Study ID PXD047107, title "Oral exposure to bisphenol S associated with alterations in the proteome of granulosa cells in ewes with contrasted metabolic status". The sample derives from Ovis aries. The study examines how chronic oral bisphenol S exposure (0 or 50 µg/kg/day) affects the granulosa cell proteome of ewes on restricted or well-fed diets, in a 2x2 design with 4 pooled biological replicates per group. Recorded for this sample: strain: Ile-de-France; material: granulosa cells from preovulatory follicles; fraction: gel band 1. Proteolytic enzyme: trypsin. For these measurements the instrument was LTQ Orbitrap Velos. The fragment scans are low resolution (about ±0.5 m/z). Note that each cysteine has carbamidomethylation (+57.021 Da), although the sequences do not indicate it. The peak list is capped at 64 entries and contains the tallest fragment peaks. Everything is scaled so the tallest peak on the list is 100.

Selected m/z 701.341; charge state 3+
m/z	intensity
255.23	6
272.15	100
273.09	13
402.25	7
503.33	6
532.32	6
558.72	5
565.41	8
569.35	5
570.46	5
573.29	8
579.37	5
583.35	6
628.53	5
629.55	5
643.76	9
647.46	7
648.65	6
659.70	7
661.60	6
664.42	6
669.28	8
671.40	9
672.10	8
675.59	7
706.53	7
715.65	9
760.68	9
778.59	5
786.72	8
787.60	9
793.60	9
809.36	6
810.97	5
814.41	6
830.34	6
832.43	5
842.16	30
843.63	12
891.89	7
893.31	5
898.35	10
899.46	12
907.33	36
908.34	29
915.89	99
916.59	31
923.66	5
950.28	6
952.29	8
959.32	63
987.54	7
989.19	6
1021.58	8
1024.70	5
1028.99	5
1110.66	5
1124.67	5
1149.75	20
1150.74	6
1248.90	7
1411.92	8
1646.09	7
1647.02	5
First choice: GQSFYVQIDFNRPYDPR (high, 99%)
Monoisotopic mass: 2101.0017 Da
Matched intensity: 42%
Backbone bonds with an ion: 5 of 16
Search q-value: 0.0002
Precursor neutral mass: 2101.001 Da
What each peak is: {"272.15": "y2", "915.89": "b15^2 or y14^2", "959.32": "y15^2", "842.16": "y13^2", "899.46": "y7-18", "760.68": "y12^2", "664.42": "b6-18", "583.35": "b5", "532.32": "y4-18", "923.66": "b8"}